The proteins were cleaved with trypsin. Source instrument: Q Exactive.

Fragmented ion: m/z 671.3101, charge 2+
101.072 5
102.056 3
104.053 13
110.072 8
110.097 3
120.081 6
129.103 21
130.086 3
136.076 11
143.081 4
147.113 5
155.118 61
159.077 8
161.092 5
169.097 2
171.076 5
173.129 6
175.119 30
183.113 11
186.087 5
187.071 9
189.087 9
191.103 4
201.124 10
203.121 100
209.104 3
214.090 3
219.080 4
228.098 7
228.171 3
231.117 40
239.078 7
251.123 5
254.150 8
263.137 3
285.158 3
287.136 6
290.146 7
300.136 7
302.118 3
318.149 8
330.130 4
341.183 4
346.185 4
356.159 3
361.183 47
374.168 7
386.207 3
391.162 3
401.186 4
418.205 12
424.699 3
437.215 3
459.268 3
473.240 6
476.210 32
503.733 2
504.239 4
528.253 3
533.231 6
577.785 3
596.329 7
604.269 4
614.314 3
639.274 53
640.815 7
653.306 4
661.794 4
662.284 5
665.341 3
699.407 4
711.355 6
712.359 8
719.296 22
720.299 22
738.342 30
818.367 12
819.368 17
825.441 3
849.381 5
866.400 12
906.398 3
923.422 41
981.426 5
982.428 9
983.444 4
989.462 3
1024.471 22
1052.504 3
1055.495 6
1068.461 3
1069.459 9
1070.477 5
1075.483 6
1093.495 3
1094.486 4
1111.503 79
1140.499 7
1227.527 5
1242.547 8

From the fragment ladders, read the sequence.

Precursor neutral mass is 1340.606 Da (m/z 671.3101, charge state 2+).

Beginning at water plus a proton (19.018), read the y ions from the C-terminus:
y1 175.119: +156.101 = R
y2 290.146: +115.027 = D
y3 361.183: +71.037 = A
y5 639.274: +278.091 = a gap that fits D + Y, or F + M, or M + M(+15.99) (order open)
y6 738.342: +99.068 = V
y8 923.422: +185.080 = a gap that fits A + N, or G + Q (order open)
y9 1024.471: +101.049 = T
y10 1111.503: +87.032 = S
y11 1242.547: +131.044 = M
Going from the last y ion to the whole peptide (MH+): 99.07 = V

The b-ion series, read from the N-terminus, with a start of 1.007 (one proton):
b2 231.117: +230.110 = a gap that fits E + T, or M + V (order open)
b3 318.149: +87.032 = S

These steps get as far as VMST[gap 185.080]V[gap 278.091]ADR, leaving the gaps open.

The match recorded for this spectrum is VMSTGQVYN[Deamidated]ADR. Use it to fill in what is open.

185.080 = GQ (calculated 185.080)
278.091 = YN[Deamidated] (calculated 278.090)
Peptide mass: 1340.603 Da (calculated).

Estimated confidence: 99%
Peak assignments: Imm-Q at 101.07 | Imm-M at 104.05 | Imm-Y at 136.08 | TG internal at 159.08 | ST-CO internal at 161.09 | ST-H2O internal at 171.08 | y1 at 175.12 | GQ internal at 186.09 | N[Deamidated]A internal at 187.07 | ST internal at 189.09 | a2 at 203.12 | MS internal at 219.08 | b2 at 231.12 | VY internal at 263.14 | GQV internal at 285.16 | TGQ internal at 287.14 | y2 at 290.15 | b3-H2O at 300.14 | b3 at 318.15 | y3 at 361.18 | STGQ internal at 374.17 | TGQV internal at 386.21 | b4-H2O at 401.19 | y7-H2O^2 at 424.70 | y9-H2O^2 at 503.73 | y5 at 639.27 | y6 at 738.34 | b8-NH3 at 849.38 | y8-NH3 at 906.40 | y8 at 923.42 | y9 at 1024.47 | y10-H2O at 1093.50 | y10-NH3 at 1094.49 | y10 at 1111.50 | y11 at 1242.55